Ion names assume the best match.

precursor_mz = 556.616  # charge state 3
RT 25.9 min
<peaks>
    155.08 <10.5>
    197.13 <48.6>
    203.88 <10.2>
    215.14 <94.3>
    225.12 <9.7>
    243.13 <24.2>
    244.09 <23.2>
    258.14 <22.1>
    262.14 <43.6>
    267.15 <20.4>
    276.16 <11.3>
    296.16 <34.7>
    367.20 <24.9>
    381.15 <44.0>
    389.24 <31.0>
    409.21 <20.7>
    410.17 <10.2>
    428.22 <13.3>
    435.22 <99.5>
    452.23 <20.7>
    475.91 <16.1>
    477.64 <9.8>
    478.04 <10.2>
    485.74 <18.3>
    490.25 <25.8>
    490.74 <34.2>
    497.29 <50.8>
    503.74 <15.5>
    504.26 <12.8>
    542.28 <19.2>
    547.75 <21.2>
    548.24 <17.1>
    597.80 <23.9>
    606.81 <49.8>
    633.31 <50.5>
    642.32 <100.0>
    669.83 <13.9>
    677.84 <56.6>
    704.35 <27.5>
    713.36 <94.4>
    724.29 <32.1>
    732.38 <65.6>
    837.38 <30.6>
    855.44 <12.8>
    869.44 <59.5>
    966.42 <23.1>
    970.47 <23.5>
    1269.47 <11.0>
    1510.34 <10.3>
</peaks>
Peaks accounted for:
- 497.29: y4
- 855.44: y7 +KDD
- 428.22: y7^2
- 970.47: y8 +D
- 485.74: y8^2
- 542.28: y9^2 +I
- 606.81: y10^2 +E
- 642.32: y11^2 +A
- 677.84: y12^2 +A
- 452.23: y12^3
- 713.36: y13^2 +A
- 475.91: y13^3
- 243.13: b2 +EI
- 597.80: y10-H2O^2
- 633.31: y11-H2O^2
- 704.35: y13-H2O^2
- 225.12: b2-H2O
- 296.16: b3-H2O
- 367.20: b4-H2O
- 215.14: a2
Candidate: EIAAAEIDKDDHRGK
Probability: 99%
Not ruled out: n/a
Modifications: none
Formula: C69H114N22O26
Backbone bonds with an ion: 8 of 14
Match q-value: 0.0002
Taxon: Aquifex aeolicus
Measured neutral mass: 1666.826 Da
Residues the ladder does not order: E1-I2, K9-D11, H12-K15
Apparently also in the isolation window: DQHVEDLEK (2+, m/z 556.76): b2 244.09, y2 276.16, b3 381.15, y3 389.24, y4 504.26, b6 724.29, y6 732.38, b7 837.38, y7 869.44, b8 966.42

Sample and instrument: Source organism: Aquifex aeolicus. Conditions of this sample: strain: VF5; material: cells; medium: SME mineral medium with H2/CO2 and thiosulfate; time: late exponential phase; extract: soluble fraction. Peptides were generated by digestion with trypsin. Fragment spectra were generated by HCD and measured on Q Exactive.